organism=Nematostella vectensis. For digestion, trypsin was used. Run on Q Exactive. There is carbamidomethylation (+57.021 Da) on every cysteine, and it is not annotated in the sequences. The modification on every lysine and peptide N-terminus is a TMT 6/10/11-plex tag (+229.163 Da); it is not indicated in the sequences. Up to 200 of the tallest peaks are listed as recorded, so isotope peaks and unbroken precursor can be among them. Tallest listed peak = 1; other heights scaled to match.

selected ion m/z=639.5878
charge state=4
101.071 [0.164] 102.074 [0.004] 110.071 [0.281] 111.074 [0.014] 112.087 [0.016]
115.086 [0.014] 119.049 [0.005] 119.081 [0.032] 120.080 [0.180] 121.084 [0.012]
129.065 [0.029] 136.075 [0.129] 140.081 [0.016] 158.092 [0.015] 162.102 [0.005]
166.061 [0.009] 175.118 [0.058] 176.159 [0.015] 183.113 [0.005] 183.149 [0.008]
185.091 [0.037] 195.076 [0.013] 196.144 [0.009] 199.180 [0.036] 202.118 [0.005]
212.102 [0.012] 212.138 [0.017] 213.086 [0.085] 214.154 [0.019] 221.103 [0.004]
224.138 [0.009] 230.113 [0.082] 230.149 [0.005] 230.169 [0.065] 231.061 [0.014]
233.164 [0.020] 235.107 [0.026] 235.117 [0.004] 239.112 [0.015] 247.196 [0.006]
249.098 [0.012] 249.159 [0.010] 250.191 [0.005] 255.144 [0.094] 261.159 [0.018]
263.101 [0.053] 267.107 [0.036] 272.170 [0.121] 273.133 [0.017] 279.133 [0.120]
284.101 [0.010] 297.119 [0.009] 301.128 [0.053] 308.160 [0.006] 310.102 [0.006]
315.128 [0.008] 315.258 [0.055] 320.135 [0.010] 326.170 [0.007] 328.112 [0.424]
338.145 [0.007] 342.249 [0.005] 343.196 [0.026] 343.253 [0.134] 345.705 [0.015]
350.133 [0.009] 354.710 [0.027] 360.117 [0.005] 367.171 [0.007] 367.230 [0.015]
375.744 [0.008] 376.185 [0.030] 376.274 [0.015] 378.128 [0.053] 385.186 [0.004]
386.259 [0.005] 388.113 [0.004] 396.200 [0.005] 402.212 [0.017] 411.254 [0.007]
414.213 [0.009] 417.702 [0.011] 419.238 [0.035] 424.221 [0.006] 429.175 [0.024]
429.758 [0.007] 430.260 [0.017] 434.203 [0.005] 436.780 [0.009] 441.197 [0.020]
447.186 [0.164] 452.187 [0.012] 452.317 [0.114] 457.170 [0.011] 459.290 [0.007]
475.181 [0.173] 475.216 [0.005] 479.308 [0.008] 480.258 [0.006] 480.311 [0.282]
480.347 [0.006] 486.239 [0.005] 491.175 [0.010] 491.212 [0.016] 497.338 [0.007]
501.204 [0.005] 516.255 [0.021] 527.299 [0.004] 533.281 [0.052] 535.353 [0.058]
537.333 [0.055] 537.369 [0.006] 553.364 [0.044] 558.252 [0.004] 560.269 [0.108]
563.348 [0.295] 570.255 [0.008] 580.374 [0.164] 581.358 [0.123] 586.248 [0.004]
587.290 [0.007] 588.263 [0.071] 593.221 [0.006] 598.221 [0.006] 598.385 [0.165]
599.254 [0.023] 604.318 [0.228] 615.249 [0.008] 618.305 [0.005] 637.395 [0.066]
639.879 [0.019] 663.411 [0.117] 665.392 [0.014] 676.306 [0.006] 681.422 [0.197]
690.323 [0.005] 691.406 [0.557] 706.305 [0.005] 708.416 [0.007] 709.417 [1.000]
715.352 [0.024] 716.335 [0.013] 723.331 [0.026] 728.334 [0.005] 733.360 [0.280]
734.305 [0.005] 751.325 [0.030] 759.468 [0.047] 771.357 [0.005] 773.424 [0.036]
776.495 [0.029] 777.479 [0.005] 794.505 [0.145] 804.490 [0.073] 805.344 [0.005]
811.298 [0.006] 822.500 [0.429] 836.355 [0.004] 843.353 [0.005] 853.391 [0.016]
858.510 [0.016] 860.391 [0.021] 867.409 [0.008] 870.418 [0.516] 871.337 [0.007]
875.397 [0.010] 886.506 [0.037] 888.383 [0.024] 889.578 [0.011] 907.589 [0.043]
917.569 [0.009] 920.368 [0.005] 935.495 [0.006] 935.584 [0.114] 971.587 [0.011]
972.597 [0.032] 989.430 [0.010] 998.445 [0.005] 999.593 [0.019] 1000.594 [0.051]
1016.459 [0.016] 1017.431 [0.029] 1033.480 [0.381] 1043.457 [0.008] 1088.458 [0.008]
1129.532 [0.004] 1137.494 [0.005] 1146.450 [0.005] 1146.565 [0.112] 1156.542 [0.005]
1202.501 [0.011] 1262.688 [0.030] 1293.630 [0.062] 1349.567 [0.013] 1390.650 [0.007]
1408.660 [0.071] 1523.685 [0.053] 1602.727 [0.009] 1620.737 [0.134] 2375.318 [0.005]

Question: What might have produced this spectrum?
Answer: IHTQLIPDDFLYHEANFPR [secure, 99%]

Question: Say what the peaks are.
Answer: b4 709.417, b4-H2O 691.406, y7 870.418, b5 822.500, int(PDD) 328.112, y8 1033.480, b3-H2O 563.348, b2 480.311, imm(H) 110.071, y6 733.360, y5 604.318, a4 681.422, imm(F) 120.080, int(PDDF) 475.181, imm(Q) 101.071, a5 794.505, b1 343.253, y13 1620.737, imm(Y) 136.075, b3 581.358, y2 272.170, b6 935.584, a2 452.317, y9 1146.565, y2-NH3 255.144, int(PD) 213.086, int(TQ) 230.113, b5-H2O 804.490, int(PDDFL) 588.263, y11 1408.660, tag ion 230.169, y10 1293.630, y1 175.118, a1 315.258, int(DF) 263.101, y12 1523.685, int(YH) 301.128, int(DDF) 378.128, y4 533.281, a3 553.364, a6 907.589, int(PD-CO) 185.091, int(HE) 267.107, y3 419.238, int(PDDFLY) 751.325, int(DFL) 376.185, b9 1262.688, int(TQL) 343.196, int(DF-CO) 235.107, y6-H2O 715.352, y4-NH3 516.255, int(FL-CO) 233.164, int(IPDD) 441.197, int(FL) 261.159, int(YH-CO) 273.133, y3-NH3 402.212, y7-NH3 853.391, imm(R-NH3) 112.087, y8-NH3 1016.459, int(DDFL) 491.212, int(HT) 239.112, y1-NH3 158.092, imm(H) isotope 111.074, int(DD) 231.061, y6-NH3 716.335, int(HE-H2O) 249.098, int(HEAN) 452.187, imm(F) isotope 121.084, int(TQ-H2O) 212.102, int(HEA-H2O) 320.135, b6-H2O 917.569, y13-H2O 1602.727, int(EAN-H2O) 297.119, int(LYH) 414.213, int(EAN) 315.128, y14²⁺ 867.409, y11-H2O 1390.650, int(HEA) 338.145, int(HTQ) 367.171, int(IPD) 326.170, b6-H2O²⁺ 459.290, y5-NH3 587.290, int(HTQL) 480.258, int(FLY) 424.221, int(YHEA) 501.204, int(TQ-CO) 202.118, imm(Q) isotope 102.074, y9-NH3 1129.532, int(HT-H2O) 221.103

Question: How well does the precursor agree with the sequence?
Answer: The deviation from the calculated m/z of 639.5866 is +1.9 ppm.

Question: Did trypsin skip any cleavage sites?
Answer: There are none.